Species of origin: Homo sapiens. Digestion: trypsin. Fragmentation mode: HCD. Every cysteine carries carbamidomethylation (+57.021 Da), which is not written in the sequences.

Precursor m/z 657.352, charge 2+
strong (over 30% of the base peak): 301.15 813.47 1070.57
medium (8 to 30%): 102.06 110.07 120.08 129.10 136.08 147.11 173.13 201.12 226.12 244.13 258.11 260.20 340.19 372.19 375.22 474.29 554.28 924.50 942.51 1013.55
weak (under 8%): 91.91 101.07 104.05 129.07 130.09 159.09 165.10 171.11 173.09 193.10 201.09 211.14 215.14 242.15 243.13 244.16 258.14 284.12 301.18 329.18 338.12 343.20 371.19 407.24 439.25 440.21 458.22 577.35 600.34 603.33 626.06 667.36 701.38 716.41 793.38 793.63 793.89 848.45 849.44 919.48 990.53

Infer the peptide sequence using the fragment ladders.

The 2+ precursor ion, m/z 657.352, has neutral mass 1312.689 Da.

y ladder as read from the C-terminus, with water plus a proton (19.018) as the base:
y1 147.11: +128.09 = K
y2 260.20: +113.09 = L/I
y3 375.22: +115.02 = D
y4 474.29: +99.07 = V
y5 603.33: +129.04 = E
y6 716.41: +113.08 = L/I
y7 813.47: +97.06 = P
y8 942.51: +129.04 = E
y9 1013.55: +71.04 = A
y10 1070.57: +57.02 = G
Last y -> MH+ (whole peptide): 243.13 = perhaps D + K, or R + S (order unknown)

Beginning at a proton (1.007), read the b ions from the N-terminus:
b2 244.13: +243.12 = perhaps D + K, or R + S (order unknown)
b3 301.15: +57.02 = G
b4 372.19: +71.04 = A

What the steps support is [243.12 Da]GAEPLEVDLK; they leave the rest open. Mass does not tell L from I, so L stands for either.

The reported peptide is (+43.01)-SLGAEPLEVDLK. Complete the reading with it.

(+43.01)-SL weighs 243.122, for the gap of 243.12.
Its calculated mass is 1312.687 Da, and the precursor gives 1312.689.

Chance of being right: 0.99
Fragment matches: 101.07 is internal GA-CO, 102.06 is imm(E), 129.07 is internal GA, 129.10 is y1-H2O+, 130.09 is y1-NH3+, 147.11 is y1+, 171.11 is internal LG, 173.09 is internal AE-CO, 201.09 is internal AE, 211.14 is internal PL, 215.14 is internal LE-CO, 226.12 is b2-H2O+, 242.15 is internal LGA, 243.13 is internal LE, 244.13 is b2+, 258.11 is internal GAE, 260.20 is y2+, 301.15 is b3+, 340.19 is internal EPL, 371.19 is internal LGAE, 372.19 is b4+, 375.22 is y3+, 407.24 is y7++, 439.25 is internal PLEV, 474.29 is y4+, 554.28 is internal PLEVD, 603.33 is y5+, 667.36 is internal PLEVDL, 716.41 is y6+, 813.47 is y7+, 924.50 is y8-H2O+, 942.51 is y8+, 1013.55 is y9+, 1070.57 is y10+